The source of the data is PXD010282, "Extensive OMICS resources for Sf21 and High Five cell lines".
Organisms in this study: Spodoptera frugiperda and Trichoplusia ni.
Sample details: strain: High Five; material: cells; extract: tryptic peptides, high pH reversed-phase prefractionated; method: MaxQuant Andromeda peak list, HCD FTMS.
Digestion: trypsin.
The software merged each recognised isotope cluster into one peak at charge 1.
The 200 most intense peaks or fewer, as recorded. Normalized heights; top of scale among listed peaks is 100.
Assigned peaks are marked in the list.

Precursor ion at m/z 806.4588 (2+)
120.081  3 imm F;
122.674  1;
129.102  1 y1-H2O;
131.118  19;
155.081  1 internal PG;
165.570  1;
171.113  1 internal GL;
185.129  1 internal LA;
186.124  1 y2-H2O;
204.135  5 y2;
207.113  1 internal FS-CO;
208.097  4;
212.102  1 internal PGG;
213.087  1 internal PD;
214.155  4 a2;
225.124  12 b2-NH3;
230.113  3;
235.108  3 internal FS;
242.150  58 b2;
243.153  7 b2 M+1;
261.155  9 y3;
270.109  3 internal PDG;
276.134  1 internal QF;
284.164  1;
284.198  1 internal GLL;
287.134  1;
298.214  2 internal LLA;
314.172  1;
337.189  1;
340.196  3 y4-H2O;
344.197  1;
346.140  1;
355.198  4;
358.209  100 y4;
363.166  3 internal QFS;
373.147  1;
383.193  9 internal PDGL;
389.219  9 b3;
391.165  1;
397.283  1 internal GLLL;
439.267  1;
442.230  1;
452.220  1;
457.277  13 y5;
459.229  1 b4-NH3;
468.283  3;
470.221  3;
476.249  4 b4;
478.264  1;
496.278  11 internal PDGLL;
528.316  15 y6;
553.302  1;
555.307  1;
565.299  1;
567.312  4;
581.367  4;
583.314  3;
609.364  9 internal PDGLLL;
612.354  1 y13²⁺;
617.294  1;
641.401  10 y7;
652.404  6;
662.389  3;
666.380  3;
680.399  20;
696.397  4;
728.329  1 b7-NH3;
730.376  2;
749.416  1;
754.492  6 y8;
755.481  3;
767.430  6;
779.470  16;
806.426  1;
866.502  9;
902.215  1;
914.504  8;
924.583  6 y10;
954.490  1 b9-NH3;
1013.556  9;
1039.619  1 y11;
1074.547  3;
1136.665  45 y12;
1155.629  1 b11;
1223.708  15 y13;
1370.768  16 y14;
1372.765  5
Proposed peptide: LQFSPDGLLLAVPGGK (firm, 99%)
Chemical formula: C75H122N18O21
Mass error: -0.1 ppm
From protein: Chromatin assembly factor 1 subunit B (LOC113497710, A0A7E5VXY1)
Precursor neutral mass: 1610.903 Da